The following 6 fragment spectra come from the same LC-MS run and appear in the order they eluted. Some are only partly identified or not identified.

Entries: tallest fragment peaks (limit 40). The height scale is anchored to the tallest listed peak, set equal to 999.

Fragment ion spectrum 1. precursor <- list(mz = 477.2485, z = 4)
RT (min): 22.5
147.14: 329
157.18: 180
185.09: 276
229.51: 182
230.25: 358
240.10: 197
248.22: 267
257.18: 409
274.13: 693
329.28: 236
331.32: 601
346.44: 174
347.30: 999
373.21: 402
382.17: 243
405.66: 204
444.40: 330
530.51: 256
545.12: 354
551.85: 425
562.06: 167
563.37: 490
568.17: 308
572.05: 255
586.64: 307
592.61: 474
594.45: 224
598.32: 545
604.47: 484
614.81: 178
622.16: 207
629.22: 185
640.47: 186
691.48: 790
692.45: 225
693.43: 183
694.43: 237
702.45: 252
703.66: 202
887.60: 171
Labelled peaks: 147.14 (y1 +K) | 248.22 (y2 +T) | 347.30 (y3 +V) | 604.47 (y5 +EK) | 691.48 (y6 +S) | 346.44 (y6++) | 887.60 (y8 +PV) | 444.40 (y8++) | 545.12 (y14+++) | 598.32 (y15+++ +C[Carbamidomethyl]) | 274.13 (b2 +LC[Carbamidomethyl]) | 373.21 (b3 +V) | 329.28 (y3-H2O) | 692.45 (y6 13C)
Sequence: LC[Carbamidomethyl]VLHEKTPVSEKVTK and a calcium ion in place of two protons (+37.947 Da), position not fixed by the fragments
Posterior probability: 0.90

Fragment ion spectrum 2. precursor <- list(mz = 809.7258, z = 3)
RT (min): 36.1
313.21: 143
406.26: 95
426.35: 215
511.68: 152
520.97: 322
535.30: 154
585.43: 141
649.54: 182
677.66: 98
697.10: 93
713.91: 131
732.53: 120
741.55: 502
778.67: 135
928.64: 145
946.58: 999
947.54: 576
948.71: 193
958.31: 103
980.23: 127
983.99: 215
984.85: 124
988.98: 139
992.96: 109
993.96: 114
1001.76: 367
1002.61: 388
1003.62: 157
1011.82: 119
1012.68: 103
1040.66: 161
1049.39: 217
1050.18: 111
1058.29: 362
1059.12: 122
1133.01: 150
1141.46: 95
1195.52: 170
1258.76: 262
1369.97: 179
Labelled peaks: 406.26 (y4) | 535.30 (y5 +E) | 946.58 (y9) | 1258.76 (y12 +PSK) | 958.31 (y17++) | 1001.76 (y18++ +S) | 1058.29 (y19++ +I) | 313.21 (b3 +AIK) | 426.35 (b4 +I) | 1040.66 (b9) | 520.97 (b9++) | 585.43 (b10++ +E) | 677.66 (b12++ +PS) | 741.55 (b13++ +K) | 1011.82 (b18++) | 732.53 (b13-H2O++) | 1002.61 (b18-H2O++) | 947.54 (y9 13C)
Sequence: AIKISYNPDEPSKPSNIESATK with a calcium ion in place of two protons (+37.947 Da); the site is not settled
Posterior probability: 0.40

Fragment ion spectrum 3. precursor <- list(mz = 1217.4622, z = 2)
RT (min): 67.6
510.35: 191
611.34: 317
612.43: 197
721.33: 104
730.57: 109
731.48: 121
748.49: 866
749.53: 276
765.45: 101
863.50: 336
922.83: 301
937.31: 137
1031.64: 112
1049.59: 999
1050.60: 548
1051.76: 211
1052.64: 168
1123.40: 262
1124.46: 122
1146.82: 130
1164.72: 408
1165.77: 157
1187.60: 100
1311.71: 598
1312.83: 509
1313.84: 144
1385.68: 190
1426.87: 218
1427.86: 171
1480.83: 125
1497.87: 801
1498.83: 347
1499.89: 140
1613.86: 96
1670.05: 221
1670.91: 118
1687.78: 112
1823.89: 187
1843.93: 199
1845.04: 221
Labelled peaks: 510.35 (y4) | 611.34 (y5 +T) | 748.49 (y6 +H) | 863.50 (y7 +D) | 1049.59 (y8 +W) | 1164.72 (y9 +D) | 1311.71 (y10 +F) | 1426.87 (y11 +D) | 1497.87 (y12 +A) | 1670.05 (y14 +GD) | 1843.93 (y15 +C[Propionamide]) | 922.83 (y15++) | 765.45 (b7) | 937.31 (b9 +GD) | 1123.40 (b11 +AD) | 1385.68 (b13 +FD) | 1823.89 (b16 +WDH) | 730.57 (y6-H2O) | 731.48 (y6-NH3) | 1031.64 (y8-H2O) | 1480.83 (y12-NH3) | 749.53 (y6 13C) | 1050.60 (y8 13C) | 1124.46 (b11 13C) | 1165.77 (y9 13C) | 1312.83 (y10 13C) | 1427.86 (y11 13C) | 1498.83 (y12 13C) | 1670.91 (y14 13C) | 1845.04 (y15 13C)
Sequence: SEDGSDC[Propionamide]GDADFDWDHTFSTR
Posterior probability: 0.90
Theoretical neutral mass: 2432.9088 Da | Matched intensity: 87% | Cleavages seen: 11 of 20 | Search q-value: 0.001 | Residues whose order the peaks leave open: S1-D6, G8-D9, F18-R21

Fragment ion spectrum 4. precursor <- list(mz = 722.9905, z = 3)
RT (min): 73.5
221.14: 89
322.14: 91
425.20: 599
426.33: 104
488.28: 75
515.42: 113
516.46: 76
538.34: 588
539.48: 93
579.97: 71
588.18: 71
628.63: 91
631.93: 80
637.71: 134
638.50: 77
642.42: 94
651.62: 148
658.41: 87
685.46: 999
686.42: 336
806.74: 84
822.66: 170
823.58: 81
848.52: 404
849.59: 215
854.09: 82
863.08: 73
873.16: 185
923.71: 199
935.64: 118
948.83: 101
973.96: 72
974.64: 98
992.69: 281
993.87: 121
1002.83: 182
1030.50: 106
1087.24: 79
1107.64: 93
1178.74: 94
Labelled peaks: 425.20 (y3 +YSR) | 538.34 (y4 +L) | 685.46 (y5 +F) | 848.52 (y6 +Y) | 935.64 (y7 +S) | 992.69 (y8 +G) | 1107.64 (y9 +D) | 1178.74 (y10 +A) | 658.41 (y11++ +D[Cation:Na]) | 822.66 (y14++ +SQL) | 873.16 (y15++ +T) | 923.71 (y16++ +T) | 973.96 (y17++ +T) | 1002.83 (y18++ +G) | 221.14 (b2 +YG) | 322.14 (b3 +T) | 588.18 (b11++) | 651.62 (b13-H2O++) | 863.08 (b16-H2O++) | 426.33 (y3 13C) | 539.48 (y4 13C) | 686.42 (y5 13C) | 849.59 (y6 13C) | 993.87 (y8 13C)
Sequence: YGTTTSQLDADGSYFLYSR, carrying a sodium ion in place of a proton (+21.982 Da) at an undetermined site
Posterior probability: 0.90

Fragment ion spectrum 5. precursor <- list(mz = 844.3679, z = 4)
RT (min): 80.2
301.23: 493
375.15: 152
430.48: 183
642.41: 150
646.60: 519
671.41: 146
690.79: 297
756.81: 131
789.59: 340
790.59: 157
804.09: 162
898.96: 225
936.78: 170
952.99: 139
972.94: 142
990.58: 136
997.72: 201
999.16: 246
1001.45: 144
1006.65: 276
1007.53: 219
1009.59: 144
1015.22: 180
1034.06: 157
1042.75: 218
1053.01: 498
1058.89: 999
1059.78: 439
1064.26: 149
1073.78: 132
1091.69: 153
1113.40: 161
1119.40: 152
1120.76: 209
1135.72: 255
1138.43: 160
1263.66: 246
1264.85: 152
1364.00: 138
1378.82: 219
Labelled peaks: 301.23 (y3 +GPK) | 430.48 (y4 +E) | 642.41 (y6 +VL) | 789.59 (y7 +F) | 1006.65 (y9 +GC[Carbamidomethyl]) | 1135.72 (y10 +E) | 1378.82 (y12 +DK) | 1042.75 (y18++) | 1119.40 (y19++ +D[Cation:Ca]) | 1058.89 (y27+++) | 646.60 (b11++) | 999.16 (b17++) | 1053.01 (y27-H2O+++) | 1120.76 (b19++ or b10-H2O) | 1263.66 (y11 or a11) | 790.59 (y7 13C) | 1007.53 (y9 13C)
Sequence: TVMENFVAFVDKC[Carbamidomethyl]C[Carbamidomethyl]AADDKEGC[Carbamidomethyl]FVLEGPK with a calcium ion in place of two protons (+37.947 Da); the site is not settled
Posterior probability: 0.90

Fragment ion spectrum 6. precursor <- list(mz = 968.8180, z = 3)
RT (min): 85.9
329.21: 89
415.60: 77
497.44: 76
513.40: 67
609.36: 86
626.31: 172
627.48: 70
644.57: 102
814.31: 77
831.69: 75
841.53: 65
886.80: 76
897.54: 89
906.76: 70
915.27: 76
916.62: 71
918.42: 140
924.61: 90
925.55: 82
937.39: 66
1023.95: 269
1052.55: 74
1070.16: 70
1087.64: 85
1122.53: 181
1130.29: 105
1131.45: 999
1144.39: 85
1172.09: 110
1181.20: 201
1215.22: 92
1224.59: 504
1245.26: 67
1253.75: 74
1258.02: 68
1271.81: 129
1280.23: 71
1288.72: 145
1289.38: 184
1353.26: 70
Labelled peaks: 1144.39 (y9) | 1023.95 (y17++) | 1131.45 (y19++ +SQ) | 1181.20 (y20++ +V) | 1224.59 (y21++ +S) | 1289.38 (y22++ +E) | 937.39 (b17++) | 1122.53 (y19-H2O++) | 1280.23 (y22-H2O++) | 626.31 (b6-NH3) | 627.48 (b6-NH3 13C)
Sequence: NNVESVSQTSSSTFEYITQLKN[Deamidated]IWK
Posterior probability: 0.45
Other possibilities: NNVESVSQTSSSTFEYITQ[Deamidated]LKNIWK, probability 0.15; NNVESVSQTSSSTFEYITQLKNIWK isolated at M+1, probability 0.05

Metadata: Sample source (organism): Ovis aries. Experimental condition: strain: Ile-de-France; material: granulosa cells from preovulatory follicles; fraction: gel band 2. The peptides result from digestion with trypsin. Instrument for these spectra: LTQ Orbitrap Velos. Expect fragment mass errors of up to 0.5 m/z.